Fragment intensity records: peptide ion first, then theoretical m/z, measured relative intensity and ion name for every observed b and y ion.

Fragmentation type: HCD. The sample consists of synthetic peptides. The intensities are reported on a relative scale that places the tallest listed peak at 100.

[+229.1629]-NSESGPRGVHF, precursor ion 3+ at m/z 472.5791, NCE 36
166.086 ... 35 "y1+"
303.145 ... 13 "y2+"
344.213 ... 8 "b1+"
431.245 ... 22 "b2+"
479.251 ... 33 "b7++"
507.762 ... 93 "b8++"
557.296 ... 100 "b9++"
560.288 ... 29 "b3+"
625.826 ... 26 "b10++"
647.320 ... 13 "b4+"
704.341 ... 12 "b5+"
856.442 ... 10 "y8+"
1014.517 ... 5 "b8+"
1072.517 ... 6 "y10+"
1113.585 ... 6 "b9+"

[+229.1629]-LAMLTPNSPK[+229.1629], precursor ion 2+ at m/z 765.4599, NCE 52
343.254 ... 87 "b1+"
376.276 ... 17 "y1+"
414.291 ... 100 "b2+"
473.328 ... 25 "y2+"
545.332 ... 37 "b3+"
560.361 ... 4 "y3+"
658.416 ... 6 "b4+"
674.403 ... 2 "y4+"
759.464 ... 1 "b5+"
771.456 ... 2 "y5+"

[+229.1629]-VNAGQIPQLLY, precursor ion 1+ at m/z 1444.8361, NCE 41
295.165 ... 1 "y2+"
329.239 ... 49 "b1+"
443.282 ... 61 "b2+"
514.319 ... 42 "b3+"
571.340 ... 99 "b4+"
699.399 ... 100 "b5+"
812.483 ... 10 "b6+"
1037.594 ... 2 "b8+"

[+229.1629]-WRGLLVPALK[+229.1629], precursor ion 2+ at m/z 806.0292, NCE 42
376.276 ... 85 "y1+"
416.250 ... 18 "b1+"
489.360 ... 21 "y2+"
526.334 ... 5 "b7++"
560.397 ... 6 "y3+"
561.853 ... 5 "b8++"
572.351 ... 20 "b2+"
598.408 ... 4 "y9++"
629.372 ... 5 "b3+"
657.450 ... 100 "y4+"
742.456 ... 9 "b4+"
756.518 ... 14 "y5+"
855.540 ... 21 "b5+"
869.602 ... 5 "y6+"
954.609 ... 12 "b6+"
1039.708 ... 5 "y8+"
1122.698 ... 8 "b8+"

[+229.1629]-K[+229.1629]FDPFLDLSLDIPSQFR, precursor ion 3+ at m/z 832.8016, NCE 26
425.265 ... 100 "b3++"
547.326 ... 7 "b5++"
603.868 ... 10 "b6++"
634.331 ... 19 "y5+"
661.381 ... 31 "b7++"
717.924 ... 17 "b8++"
747.415 ... 19 "y6+"
761.440 ... 15 "b9++"
817.982 ... 7 "b10++"
849.523 ... 5 "b3+"
862.442 ... 12 "y7+"
875.495 ... 37 "b11++"
932.037 ... 15 "b12++"
975.526 ... 7 "y8+"
1062.558 ... 10 "y9+"
1175.642 ... 7 "y10+"
1290.669 ... 5 "y11+"
1403.753 ... 2 "y12+"
1647.874 ... 19 "y14+"

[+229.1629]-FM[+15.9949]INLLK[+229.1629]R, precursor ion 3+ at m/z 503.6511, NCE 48
175.119 ... 100 "y1+"
266.692 ... 6 "y2++"
323.234 ... 5 "y3++"
377.239 ... 62 "b1+"
379.776 ... 8 "y4++"
436.798 ... 5 "y5++"
493.340 ... 9 "y6++"
524.274 ... 12 "b2+"
532.377 ... 3 "y2+"
758.545 ... 2 "y4+"
872.588 ... 4 "y5+"
985.672 ... 2 "y6+"
1132.707 ... 8 "y7+"

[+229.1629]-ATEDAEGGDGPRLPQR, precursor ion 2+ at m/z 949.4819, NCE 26
175.119 ... 7 "y1+"
400.230 ... 8 "y3+"
513.314 ... 3 "y4+"
531.298 ... 7 "b3+"
626.823 ... 27 "y12++"
646.325 ... 37 "b4+"
684.337 ... 7 "y13++"
799.382 ... 3 "y15++"
823.490 ... 96 "y7+"
846.404 ... 15 "b6+"
862.426 ... 4 "b15++"
1052.560 ... 11 "y10+"
1075.474 ... 100 "b9+"
1132.496 ... 3 "b10+"
1252.639 ... 21 "y12+"
1367.666 ... 3 "y13+"

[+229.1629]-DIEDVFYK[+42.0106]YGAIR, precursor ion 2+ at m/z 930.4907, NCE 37
175.119 ... 55 "y1+"
288.203 ... 6 "y2+"
345.197 ... 100 "b1+"
359.240 ... 5 "y3+"
416.262 ... 15 "y4+"
458.281 ... 19 "b2+"
579.325 ... 14 "y5+"
587.324 ... 25 "b3+"
702.351 ... 90 "b4+"
749.430 ... 12 "y6+"
801.419 ... 46 "b5+"
912.494 ... 13 "y7+"
948.488 ... 46 "b6+"
1059.562 ... 24 "y8+"
1111.551 ... 26 "b7+"
1158.631 ... 57 "y9+"
1273.658 ... 18 "y10+"
1281.656 ... 10 "b8+"
1402.700 ... 15 "y11+"
1515.784 ... 15 "y12+"

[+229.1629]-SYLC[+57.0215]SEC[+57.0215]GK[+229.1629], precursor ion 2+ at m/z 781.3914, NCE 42
317.202 ... 100 "b1+"
376.276 ... 88 "y1+"
433.297 ... 39 "y2+"
480.266 ... 84 "b2+"
593.350 ... 72 "b3+"
722.370 ... 13 "y4+"
753.380 ... 19 "b4+"
809.402 ... 25 "y5+"
840.412 ... 13 "b5+"
969.433 ... 33 "y6+"
1082.517 ... 13 "y7+"
1129.486 ... 7 "b7+"
1245.581 ... 4 "y8+"

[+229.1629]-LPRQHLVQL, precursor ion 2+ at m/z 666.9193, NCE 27
260.160 ... 14 "y2+"
343.254 ... 66 "b1+"
359.229 ... 7 "y3+"
431.266 ... 13 "b5++"
487.809 ... 31 "b6++"
495.796 ... 4 "y8++"
537.343 ... 70 "b7++"
601.372 ... 100 "b8++"
609.372 ... 4 "y5+"
724.467 ... 4 "b4+"
861.526 ... 5 "b5+"
974.610 ... 6 "b6+"
990.584 ... 43 "y8+"
1073.678 ... 13 "b7+"

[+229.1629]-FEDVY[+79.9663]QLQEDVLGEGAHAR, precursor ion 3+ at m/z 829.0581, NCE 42
175.119 ... 24 "y1+"
246.156 ... 10 "y2+"
377.239 ... 7 "b1+"
383.215 ... 8 "y3+"
454.252 ... 4 "y4+"
506.281 ... 16 "b2+"
511.274 ... 29 "y5+"
621.308 ... 100 "b3+"
640.316 ... 6 "y6+"
697.338 ... 52 "y7+"
720.377 ... 92 "b4+"
810.422 ... 30 "y8+"
909.490 ... 17 "y9+"
963.406 ... 40 "b5+"
1024.517 ... 13 "y10+"
1091.465 ... 37 "b6+"
1153.560 ... 15 "y11+"
1204.549 ... 8 "b7+"
1281.618 ... 9 "y12+"

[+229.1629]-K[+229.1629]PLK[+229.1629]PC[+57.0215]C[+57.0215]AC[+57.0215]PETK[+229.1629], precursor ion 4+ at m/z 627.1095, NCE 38
239.165 ... 1 "y2++"
294.218 ... 31 "b1++"
342.744 ... 2 "b2++"
352.213 ... 17 "y4++"
376.276 ... 30 "y1+"
385.612 ... 14 "b4+++"
399.286 ... 3 "b3++"
432.228 ... 4 "y5++"
471.307 ... 7 "b6+++"
477.323 ... 53 "y2+"
524.650 ... 29 "b7+++"
548.330 ... 29 "b8+++"
577.915 ... 33 "b4++"
587.428 ... 20 "b1+"
601.673 ... 52 "b9+++"
606.366 ... 24 "y3+"
676.304 ... 4 "y9++"
677.038 ... 4 "b11+++"
703.419 ... 100 "y4+"
706.457 ... 4 "b6++"
786.472 ... 9 "b7++"
797.565 ... 2 "b3+"
821.991 ... 12 "b8++"
854.933 ... 2 "y10++"
863.449 ... 12 "y5+"
902.006 ... 12 "b9++"
934.487 ... 5 "y6+"
960.001 ... 12 "y12++"
1094.517 ... 2 "y7+"
1154.823 ... 1 "b4+"
1351.601 ... 5 "y9+"